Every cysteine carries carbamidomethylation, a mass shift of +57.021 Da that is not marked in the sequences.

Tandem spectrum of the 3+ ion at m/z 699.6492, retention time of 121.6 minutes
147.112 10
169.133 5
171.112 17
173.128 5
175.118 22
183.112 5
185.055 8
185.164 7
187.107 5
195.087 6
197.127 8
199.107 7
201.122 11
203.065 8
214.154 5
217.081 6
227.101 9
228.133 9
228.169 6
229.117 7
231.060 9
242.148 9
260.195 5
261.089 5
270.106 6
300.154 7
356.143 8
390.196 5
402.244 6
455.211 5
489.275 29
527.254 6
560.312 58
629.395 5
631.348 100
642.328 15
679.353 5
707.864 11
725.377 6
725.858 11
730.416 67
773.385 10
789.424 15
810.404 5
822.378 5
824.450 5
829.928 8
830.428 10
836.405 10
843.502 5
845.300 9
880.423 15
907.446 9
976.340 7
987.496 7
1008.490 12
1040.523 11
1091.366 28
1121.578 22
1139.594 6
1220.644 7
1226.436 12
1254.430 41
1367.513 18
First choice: DDDTNFHMDYIVAASNLR (secure)
Mods: none
Share of listed intensity explained: 56%
Cleavages seen: 11 of 17
Protein: E1 ubiquitin-activating enzyme (uba7, A0A671XK77)
Position in protein: 813-830
Species: Sparus aurata
Measured neutral mass: 2095.926 Da
Order not fixed by the main ion series: D3-H7, N16-L17
Identified fragments:
147.112 10 ?
169.133 5 ?
171.112 17 internal-VA
173.128 5 ?
175.118 22 y1
183.112 5 ?
185.055 8 ?
185.164 7 ?
187.107 5 ?
195.087 6 ?
197.127 8 ?
199.107 7 ?
201.122 11 ?
203.065 8 a2
214.154 5 ?
217.081 6 internal-DT
227.101 9 ?
228.133 9 internal-NL
228.169 6 ?
229.117 7 ?
231.060 9 b2
242.148 9 internal-VAA
260.195 5 ?
261.089 5 ?
270.106 6 ?
300.154 7 ?
356.143 8 ?
390.196 5 ?
402.244 6 y3
455.211 5 ?
489.275 29 y4
527.254 6 ?
560.312 58 y5
629.395 5 ?
631.348 100 y6
642.328 15 ?
679.353 5 ?
707.864 11 ?
725.377 6 ?
725.858 11 ?
730.416 67 y7
773.385 10 ?
789.424 15 ?
810.404 5 ?
822.378 5 ?
824.450 5 ?
829.928 8 ?
830.428 10 ?
836.405 10 ?
843.502 5 y8
845.300 9 b7
880.423 15 ?
907.446 9 ?
976.340 7 b8
987.496 7 ?
1008.490 12 ?
1040.523 11 ?
1091.366 28 b9
1121.578 22 ?
1139.594 6 ?
1220.644 7 ?
1226.436 12 a10
1254.430 41 b10
1367.513 18 b11

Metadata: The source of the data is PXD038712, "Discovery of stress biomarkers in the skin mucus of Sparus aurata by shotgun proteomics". Taxon: Sparus aurata. The sample: material: skin mucus; treatment: hypoxia. Protease for the digest: trypsin. Acquired on Q Exactive.